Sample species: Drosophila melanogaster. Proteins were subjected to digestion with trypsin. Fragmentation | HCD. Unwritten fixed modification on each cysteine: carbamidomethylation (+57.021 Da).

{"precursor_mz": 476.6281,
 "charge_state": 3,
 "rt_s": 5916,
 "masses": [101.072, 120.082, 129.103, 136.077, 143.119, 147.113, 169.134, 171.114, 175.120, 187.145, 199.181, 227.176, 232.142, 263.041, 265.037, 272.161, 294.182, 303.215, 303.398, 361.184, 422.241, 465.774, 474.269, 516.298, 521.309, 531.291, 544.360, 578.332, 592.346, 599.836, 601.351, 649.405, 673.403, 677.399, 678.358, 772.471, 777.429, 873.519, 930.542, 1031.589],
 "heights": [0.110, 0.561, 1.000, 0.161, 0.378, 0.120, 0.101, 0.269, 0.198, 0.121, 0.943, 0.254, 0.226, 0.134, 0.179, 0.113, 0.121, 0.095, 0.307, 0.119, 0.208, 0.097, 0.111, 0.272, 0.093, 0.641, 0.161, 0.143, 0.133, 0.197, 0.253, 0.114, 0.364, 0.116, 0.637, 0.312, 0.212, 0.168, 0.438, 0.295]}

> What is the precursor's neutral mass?
(m/z − 1.00728) × 3 = 1426.862 Da.

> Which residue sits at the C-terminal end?
Lysine, symbol K.

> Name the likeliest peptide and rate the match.
1. LLGLTGTVEQIRK (prob. 0.99)

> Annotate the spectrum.
imm(Q): 101.072
y1-H2O: 129.103
y1: 147.113
a2: 199.181
b2: 227.176
int. GLT: 272.161
y2: 303.215
y8^2: 465.774
y9^2: 516.298
y4: 544.360
y11-H2O^2: 592.346
y11^2: 601.351
y5: 673.403
y6: 772.471
y7: 873.519
y8: 930.542
y9: 1031.589